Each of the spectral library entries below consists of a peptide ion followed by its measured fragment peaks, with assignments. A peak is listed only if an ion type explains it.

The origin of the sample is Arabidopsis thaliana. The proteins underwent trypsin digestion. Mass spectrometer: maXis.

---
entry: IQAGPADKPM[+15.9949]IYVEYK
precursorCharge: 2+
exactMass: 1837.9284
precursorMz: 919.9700
mzs: [310.174, 593.803, 651.323, 653.323, 686.846, 701.351, 731.878, 735.367, 763.878, 767.403, 781.421, 799.398, 854.918, 863.435, 887.971, 1058.518, 1186.616]
intensities: [16, 9, 10, 8, 8, 22, 19, 25, 52, 36, 12, 100, 22, 7, 36, 16, 9]
ann: ["y2", "y9^2", "b12^2", "b7", "y11^2", "y5", "y13-CH4SO^2", "y12^2", "y13^2", "y14-CH4SO^2", "b8", "y14^2", "y15-NH3^2", "y15^2", "precursor-CH4SO^2", "y8", "y9"]
Chance of being right: 0.99